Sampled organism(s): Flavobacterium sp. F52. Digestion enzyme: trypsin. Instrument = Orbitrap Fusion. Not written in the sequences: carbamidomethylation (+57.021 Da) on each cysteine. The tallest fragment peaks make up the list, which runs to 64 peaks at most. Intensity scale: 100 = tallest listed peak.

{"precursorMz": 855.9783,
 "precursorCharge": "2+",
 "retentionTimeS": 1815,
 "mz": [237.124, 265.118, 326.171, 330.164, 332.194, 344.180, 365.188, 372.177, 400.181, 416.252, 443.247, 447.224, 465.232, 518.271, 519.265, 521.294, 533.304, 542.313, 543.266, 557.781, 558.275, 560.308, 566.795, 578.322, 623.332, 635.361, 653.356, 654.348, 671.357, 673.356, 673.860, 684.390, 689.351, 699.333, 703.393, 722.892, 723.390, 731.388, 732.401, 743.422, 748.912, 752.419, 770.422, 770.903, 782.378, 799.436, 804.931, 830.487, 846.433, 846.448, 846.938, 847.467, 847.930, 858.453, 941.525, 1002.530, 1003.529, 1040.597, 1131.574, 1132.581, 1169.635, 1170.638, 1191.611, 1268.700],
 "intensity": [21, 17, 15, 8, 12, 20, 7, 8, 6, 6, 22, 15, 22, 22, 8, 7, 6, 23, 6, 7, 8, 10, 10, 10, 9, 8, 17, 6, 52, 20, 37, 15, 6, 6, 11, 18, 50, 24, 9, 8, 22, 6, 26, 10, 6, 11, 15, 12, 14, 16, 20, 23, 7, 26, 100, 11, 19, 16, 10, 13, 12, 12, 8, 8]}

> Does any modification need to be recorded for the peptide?
Modifications to report: none.

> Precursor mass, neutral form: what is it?
The value is 1709.942 Da, the product of (m/z − 1.00728) and 2.

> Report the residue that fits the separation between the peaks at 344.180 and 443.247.
Observed 99.067, residue mass 99.068, matched to valine (V).

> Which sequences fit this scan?
LTEVVEVPLPTKEEK (99%)

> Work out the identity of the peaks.
326.171 -> b3-H2O | 330.164 -> int TEV | 344.180 -> b3 | 443.247 -> b4 | 542.313 -> b5 | 671.357 -> b6 | 684.390 -> y12++ | 731.388 -> y6 | 748.912 -> y13++ | 752.419 -> b7-H2O | 770.422 -> b7 | 799.436 -> y14++ | 847.467 -> precursor-NH3++ | 941.525 -> y8 | 1040.597 -> y9 | 1169.635 -> y10 | 1170.638 -> y10 isotope | 1268.700 -> y11

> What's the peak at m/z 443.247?
m/z 443.247 is labelled b4, which refers to the first 4 residues (LTEV), charge 1+.

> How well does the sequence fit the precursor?
Error in ppm: -1.8 (calculated m/z 855.9798).